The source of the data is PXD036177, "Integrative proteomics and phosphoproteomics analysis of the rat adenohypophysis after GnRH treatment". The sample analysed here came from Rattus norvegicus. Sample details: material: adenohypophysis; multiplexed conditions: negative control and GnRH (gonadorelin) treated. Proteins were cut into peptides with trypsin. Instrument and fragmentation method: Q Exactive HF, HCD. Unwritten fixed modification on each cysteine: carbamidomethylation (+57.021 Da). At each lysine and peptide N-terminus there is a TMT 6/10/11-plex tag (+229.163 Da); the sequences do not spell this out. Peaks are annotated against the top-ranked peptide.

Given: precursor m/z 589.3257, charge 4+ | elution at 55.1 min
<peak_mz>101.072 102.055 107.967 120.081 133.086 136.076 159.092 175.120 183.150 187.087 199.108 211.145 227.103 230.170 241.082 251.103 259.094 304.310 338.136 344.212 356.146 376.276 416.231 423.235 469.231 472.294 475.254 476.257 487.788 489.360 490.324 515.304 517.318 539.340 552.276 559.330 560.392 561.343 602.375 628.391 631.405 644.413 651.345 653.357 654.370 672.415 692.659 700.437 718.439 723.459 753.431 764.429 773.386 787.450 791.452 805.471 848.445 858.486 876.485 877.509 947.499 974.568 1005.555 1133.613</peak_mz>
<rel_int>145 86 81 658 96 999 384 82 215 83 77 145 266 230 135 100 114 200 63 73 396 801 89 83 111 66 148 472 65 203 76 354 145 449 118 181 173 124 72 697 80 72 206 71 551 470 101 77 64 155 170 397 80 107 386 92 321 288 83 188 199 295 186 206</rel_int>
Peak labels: 101.07 Imm-Q; 102.06 Imm-E; 120.08 Imm-F; 136.08 Imm-Y; 159.09 Imm-W; 230.17 whole tag; 338.14 PEE-H2O internal; 356.15 PEE internal; 376.28 y1; 469.23 PEEL internal; 472.29 b2; 539.34 y2; 559.33 b3; 644.41 a4; 654.37 y3; 672.42 b4; 753.43 y4; 858.49 b5; 1005.56 b6; 1133.61 b7
Sequences that fit: {"EISLWFQPEELVDYK": 0.99}
Error: +5.3 ppm
Matched intensity: 47%
Species: Rattus norvegicus
Observed mass: 2353.274 Da